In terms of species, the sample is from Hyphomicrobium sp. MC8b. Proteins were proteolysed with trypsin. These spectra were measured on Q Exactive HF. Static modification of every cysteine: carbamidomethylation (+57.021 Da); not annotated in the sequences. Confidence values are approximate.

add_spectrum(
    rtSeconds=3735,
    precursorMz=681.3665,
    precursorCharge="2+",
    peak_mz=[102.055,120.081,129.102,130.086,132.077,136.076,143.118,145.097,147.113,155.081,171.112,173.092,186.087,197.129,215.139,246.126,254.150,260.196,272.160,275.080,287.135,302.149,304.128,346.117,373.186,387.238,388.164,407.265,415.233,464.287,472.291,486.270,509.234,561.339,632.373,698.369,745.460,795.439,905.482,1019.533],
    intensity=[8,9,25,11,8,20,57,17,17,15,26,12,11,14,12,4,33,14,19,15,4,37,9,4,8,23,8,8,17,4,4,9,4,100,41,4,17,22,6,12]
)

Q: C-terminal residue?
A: K, that is, lysine.

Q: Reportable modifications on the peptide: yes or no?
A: No, nothing to report.

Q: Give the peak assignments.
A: 147.11 = y1, 260.20 = y2, 407.27 = y3, 464.29 = y4, 561.34 = y5, 632.37 = y6, 745.46 = y7, 905.48 = y8, 1019.53 = y9, 171.11 = b2, 272.16 = b3, 129.10 = y1-H2O, 130.09 = y1-NH3, 254.15 = b3-H2O, 143.12 = a2, 145.10 = internal-TA-CO, 155.08 = internal-PG, 173.09 = internal-TA, 186.09 = internal-AN, 197.13 = internal-IT-H2O, 215.14 = internal-IT, 275.08 = internal-NC, 287.14 = internal-TAN, 302.15 = internal-PGF, 346.12 = internal-ANC, 373.19 = internal-APGF, 388.16 = internal-NCI, 415.23 = internal-PGFI, 120.08 = immonium F

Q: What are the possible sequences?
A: GITANCIAPGFIK (firm, 99%)